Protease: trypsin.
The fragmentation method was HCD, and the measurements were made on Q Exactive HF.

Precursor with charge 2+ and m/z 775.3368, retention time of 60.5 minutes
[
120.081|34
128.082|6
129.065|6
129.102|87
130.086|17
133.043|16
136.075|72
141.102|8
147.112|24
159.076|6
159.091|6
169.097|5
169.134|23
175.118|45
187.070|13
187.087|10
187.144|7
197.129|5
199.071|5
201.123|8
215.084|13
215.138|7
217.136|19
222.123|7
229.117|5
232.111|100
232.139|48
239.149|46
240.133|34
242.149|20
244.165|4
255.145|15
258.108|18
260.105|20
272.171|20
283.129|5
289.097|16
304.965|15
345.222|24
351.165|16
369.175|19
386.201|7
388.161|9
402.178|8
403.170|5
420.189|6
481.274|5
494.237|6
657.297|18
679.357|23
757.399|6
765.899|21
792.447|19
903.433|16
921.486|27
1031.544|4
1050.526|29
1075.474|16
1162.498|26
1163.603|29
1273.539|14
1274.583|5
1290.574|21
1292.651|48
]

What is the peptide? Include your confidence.
C[+57.0215]VQSGDFVYFDGR
Certainty: almost certain, 99%

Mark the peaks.
175.118 y1 | 232.139 y2 | 494.237 y4 | 657.297 y5 | 903.433 y7 | 1075.474 y9 | 1162.498 y10 | 1290.574 y11 | 260.105 b2 | 388.161 b3 | 1273.539 y11-17 | 133.043 a1 | 232.111 a2 | 120.081 immonium F | 136.075 immonium Y
Probable co-eluting peptide: QKELEEIYMLPR (2+), giving 272.171 y2 | 386.201 b3 | 679.357 y5 | 921.486 y7 | 1050.526 y8 | 1163.603 y9 | 1292.651 y10